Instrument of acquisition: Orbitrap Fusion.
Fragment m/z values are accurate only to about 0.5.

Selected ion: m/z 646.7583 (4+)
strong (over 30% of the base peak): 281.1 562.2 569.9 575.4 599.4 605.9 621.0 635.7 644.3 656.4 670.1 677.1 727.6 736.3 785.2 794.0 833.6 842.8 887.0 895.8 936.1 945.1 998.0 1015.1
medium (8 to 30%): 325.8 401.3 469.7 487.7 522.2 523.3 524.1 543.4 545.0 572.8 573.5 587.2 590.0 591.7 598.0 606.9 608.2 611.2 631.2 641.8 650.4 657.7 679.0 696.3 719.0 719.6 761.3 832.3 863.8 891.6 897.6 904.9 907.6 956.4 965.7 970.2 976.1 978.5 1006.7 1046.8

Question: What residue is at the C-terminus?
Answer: Residue: aspartate (D).

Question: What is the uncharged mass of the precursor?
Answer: From (m/z − 1.00728) × 4 we get 2583.004 Da.

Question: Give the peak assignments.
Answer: 281.1 = y2+ | 635.7 = b6++ | 719.6 = b7++ | 965.7 = b11++ | 842.8 = b10-H3PO4++ | 956.4 = b11-H2O++ | 945.1 = b12-H3PO4++ | 587.2 = b1+ or b6-H3PO4++

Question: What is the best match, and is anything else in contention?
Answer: (tmt)-K(tmt)EES(ph)EES(ph)DDDM(ox)GFGLFD, probability 0.99

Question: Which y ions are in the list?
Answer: y2.

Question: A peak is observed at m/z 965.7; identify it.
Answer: Peak m/z 965.7 -> b11++: the first 11 residues (KEESEESDDDM), charge 2+.